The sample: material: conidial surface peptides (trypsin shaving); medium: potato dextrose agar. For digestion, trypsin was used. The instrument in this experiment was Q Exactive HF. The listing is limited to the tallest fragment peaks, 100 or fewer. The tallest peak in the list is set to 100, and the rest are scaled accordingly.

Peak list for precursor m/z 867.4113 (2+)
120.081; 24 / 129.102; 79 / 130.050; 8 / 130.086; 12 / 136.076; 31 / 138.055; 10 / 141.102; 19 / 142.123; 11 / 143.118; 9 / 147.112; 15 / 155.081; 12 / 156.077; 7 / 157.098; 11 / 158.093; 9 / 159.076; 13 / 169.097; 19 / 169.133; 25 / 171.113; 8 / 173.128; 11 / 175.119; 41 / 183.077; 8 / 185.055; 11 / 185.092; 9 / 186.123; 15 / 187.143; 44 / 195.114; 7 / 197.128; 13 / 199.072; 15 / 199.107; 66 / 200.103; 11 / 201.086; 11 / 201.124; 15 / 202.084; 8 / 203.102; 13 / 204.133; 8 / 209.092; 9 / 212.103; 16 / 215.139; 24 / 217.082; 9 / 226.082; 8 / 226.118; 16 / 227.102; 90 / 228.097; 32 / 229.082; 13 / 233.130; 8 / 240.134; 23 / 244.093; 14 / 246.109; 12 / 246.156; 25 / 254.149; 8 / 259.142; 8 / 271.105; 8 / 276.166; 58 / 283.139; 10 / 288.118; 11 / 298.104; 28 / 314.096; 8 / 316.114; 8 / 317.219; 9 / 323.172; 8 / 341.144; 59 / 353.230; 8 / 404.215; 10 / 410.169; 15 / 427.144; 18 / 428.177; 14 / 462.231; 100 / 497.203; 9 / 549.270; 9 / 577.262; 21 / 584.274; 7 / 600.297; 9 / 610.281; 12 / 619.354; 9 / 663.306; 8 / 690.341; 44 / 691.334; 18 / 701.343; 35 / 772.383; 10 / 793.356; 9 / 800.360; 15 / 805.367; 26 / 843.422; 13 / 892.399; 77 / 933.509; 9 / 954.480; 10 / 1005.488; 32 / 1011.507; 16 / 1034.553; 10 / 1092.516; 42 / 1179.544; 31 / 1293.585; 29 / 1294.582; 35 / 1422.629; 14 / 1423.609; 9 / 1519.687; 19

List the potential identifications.
* ITPENSSLSDLDGETR [0.99]

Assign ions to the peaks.
175.119 is y1, 276.166 is y2, 462.231 is y4, 577.262 is y5, 690.341 is y6, 805.367 is y7, 892.399 is y8, 1005.488 is y9, 1092.516 is y10, 1179.544 is y11, 1293.585 is y12, 1422.629 is y13, 1519.687 is y14, 215.139 is b2, 158.093 is y1-NH3, 259.142 is y2-NH3, 197.128 is b2-H2O, 187.143 is a2, 288.118 is int(GET), 341.144 is int(PEN), 428.177 is int(PENS), 1294.582 is y12+i

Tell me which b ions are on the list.
b2.

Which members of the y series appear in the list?
y1, y2, y4, y5, y6, y7, y8, y9, y10, y11, y12, y13 and y14.

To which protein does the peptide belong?
Nuclear movement protein nudC (Aud_004788, A0A8E0V1A1, Aspergillus udagawae), residues 138 to 153; the same sequence is also encoded elsewhere (other genes: 7).